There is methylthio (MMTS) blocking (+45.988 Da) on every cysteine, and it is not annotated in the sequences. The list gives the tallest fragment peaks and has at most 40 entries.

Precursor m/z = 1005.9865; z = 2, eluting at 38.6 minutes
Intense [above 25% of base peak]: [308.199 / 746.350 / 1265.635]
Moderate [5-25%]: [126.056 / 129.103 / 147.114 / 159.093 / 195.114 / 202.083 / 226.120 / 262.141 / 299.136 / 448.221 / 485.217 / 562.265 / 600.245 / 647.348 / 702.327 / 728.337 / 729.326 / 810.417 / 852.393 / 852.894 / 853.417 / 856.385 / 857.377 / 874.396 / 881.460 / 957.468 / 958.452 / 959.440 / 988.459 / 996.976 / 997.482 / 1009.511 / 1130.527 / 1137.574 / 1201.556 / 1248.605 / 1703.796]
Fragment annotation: y1-H2O at 129.103; y1 at 147.114; imm W at 159.093; b2 at 195.114; internal-SN at 202.083; internal-PQ at 226.120; y2 at 262.141; internal-PSN at 299.136; b3 at 308.199; y3 at 448.221; internal-PSNW at 485.217; y4 at 562.265; internal-PSNWD at 600.245; b6 at 647.348; internal-PQNYAQ at 702.327; y6-H2O at 728.337; y6-NH3 at 729.326; y6 at 746.350; b7 at 810.417; y14++ at 852.393; y14++ isotope at 852.894; y7-NH3 at 857.377; b8 at 881.460; y16++ at 957.468; p-H2O++ at 996.976; p-NH3++ at 997.482; b9 at 1009.511; y9 at 1130.527; b10 at 1137.574; y10 at 1201.556; b11-NH3 at 1248.605; b11 at 1265.635; y14 at 1703.796
Match: PPLPQNYAQQQPSNWDK
Probability: 0.99
Could also be: none found
Mods: none
Explained intensity: 89%
Bonds covered: 13 of 16
From protein: Protein MGR2 (MGR2, Q02889)
Protein positions: 2-18
Protein's organism: Saccharomyces cerevisiae
Residues the ladder does not order: P4-N6, P12-S13

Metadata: Origin (species): Saccharomyces cerevisiae. Sample conditions: material: mitochondria; method: Orbitrap Exploris 480, DDA positive mode. The digest was prepared with trypsin.